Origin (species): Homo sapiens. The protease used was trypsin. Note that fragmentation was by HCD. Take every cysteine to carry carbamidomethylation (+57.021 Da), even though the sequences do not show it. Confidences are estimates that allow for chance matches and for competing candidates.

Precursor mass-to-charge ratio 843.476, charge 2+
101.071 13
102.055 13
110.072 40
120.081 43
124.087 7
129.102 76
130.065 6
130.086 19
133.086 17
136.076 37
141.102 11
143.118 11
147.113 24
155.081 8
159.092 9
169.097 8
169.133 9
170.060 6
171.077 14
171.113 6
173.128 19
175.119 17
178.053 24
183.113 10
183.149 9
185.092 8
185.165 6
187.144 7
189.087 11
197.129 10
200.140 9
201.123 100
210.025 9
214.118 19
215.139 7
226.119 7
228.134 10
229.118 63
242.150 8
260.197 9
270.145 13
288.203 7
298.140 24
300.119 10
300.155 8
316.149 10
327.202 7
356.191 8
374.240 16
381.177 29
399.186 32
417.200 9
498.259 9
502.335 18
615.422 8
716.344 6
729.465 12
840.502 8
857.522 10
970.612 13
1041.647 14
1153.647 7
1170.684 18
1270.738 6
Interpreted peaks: y1+ +K 147.11; y2+ +L 260.20; y3+ +N 374.24; y4+ +K 502.34; y5+ +L 615.42; y6+ +N 729.47; y7+ +Q 857.52; y8+ +L 970.61; y9+ +A 1041.65; y10+ +E 1170.68; b2+ +DL 229.12; b3+ +S 316.15; b4+ +T 417.20; b7+ +VEA 716.34; y1-H2O+ 129.10; y1-NH3+ 130.09; y7-NH3+ 840.50; y10-NH3+ 1153.65; b3-H2O+ 298.14; b4-H2O+ 399.19; b5-H2O+ 498.26; a2+ 201.12; internal-ST-H2O 171.08; internal-ST 189.09; internal-NL-CO 200.14; internal-NL 228.13; internal-LQ 242.15; internal-VEA 300.16; internal-LQN 356.19; imm(Q) 101.07; imm(E) 102.06
Call: DLSTVEALQNLKNLK
Confidence: near certain
Theoretical neutral mass: 1684.9359 Da
Share of listed intensity explained: 57%
Cleavages seen: 13 of 14
Species: Homo sapiens
Precursor neutral mass: 1684.937 Da
Residues the ladder does not order: D1-L2